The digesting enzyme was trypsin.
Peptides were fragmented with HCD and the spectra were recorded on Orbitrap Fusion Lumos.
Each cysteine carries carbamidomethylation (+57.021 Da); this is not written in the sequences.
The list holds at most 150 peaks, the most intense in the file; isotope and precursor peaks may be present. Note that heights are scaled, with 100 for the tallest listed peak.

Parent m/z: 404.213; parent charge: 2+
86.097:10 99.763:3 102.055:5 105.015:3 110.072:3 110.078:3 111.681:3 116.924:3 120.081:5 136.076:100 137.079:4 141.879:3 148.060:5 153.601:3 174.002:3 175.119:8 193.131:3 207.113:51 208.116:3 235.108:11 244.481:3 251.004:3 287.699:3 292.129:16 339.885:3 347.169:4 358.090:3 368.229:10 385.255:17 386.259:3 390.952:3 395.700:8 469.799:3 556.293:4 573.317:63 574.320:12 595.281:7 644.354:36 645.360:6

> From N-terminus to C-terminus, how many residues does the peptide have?
Length: 7 residues.

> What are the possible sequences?
YAGMPIR (fairly high)

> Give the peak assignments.
175.119 (y(1)+) | 385.255 (y(3)+) | 573.317 (y(5)+) | 644.354 (y(6)+) | 235.108 (b(2)+) | 292.129 (b(3)+) | 368.229 (y(3)-NH3+) | 556.293 (y(5)-NH3+) | 207.113 (a(2)+) | 395.700 (p-NH3++) | 86.097 (Imm-L/I) | 136.076 (Imm-Y) | 137.079 (Imm-Y isotope) | 208.116 (a(2)+ isotope) | 386.259 (y(3)+ isotope) | 574.320 (y(5)+ isotope) | 645.360 (y(6)+ isotope)

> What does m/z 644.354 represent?
The signal at m/z 644.354 is annotated y(6)+: the last 6 residues (AGMPIR), charge 1+.

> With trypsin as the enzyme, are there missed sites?
No.

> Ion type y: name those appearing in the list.
y1, y3, y5 and y6.